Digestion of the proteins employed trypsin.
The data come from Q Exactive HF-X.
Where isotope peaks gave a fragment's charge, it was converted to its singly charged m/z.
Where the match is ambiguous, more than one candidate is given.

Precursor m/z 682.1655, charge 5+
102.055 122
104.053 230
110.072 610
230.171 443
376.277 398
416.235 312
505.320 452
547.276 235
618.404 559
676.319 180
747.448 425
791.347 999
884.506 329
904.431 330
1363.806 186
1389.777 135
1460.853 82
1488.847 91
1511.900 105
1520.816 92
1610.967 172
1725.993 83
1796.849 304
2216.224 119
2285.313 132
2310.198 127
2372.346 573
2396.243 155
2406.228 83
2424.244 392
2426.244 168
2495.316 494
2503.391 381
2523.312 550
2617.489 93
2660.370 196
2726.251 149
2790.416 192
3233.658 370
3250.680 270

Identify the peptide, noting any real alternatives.
(tmt)-ADMEDLMSSK(tmt)DDVGK(tmt)NVHELEK(tmt), secure

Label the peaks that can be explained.
y(1) +K(tmt): 376.277
y(2) +E: 505.320
y(3) +L: 618.404
y(4) +E: 747.448
y(5) +H: 884.506
y(9): 1511.900
y(10) +V: 1610.967
y(11) +D: 1725.993
y(14) +SK(tmt)D: 2285.313
y(15) +S: 2372.346
y(16) +M: 2503.391
b(2) +(tmt)-AD: 416.235
b(3) +M: 547.276
b(4) +E: 676.319
b(5) +D: 791.347
b(6) +L: 904.431
b(12): 1796.849
b(15) +VGK(tmt): 2310.198
b(16) +N: 2424.244
b(17) +V: 2523.312
b(18) +H: 2660.370
b(16)-H2O: 2406.228
a(16): 2396.243
a(17): 2495.316
immonium E: 102.055
immonium M: 104.053
immonium H: 110.072
whole tag: 230.171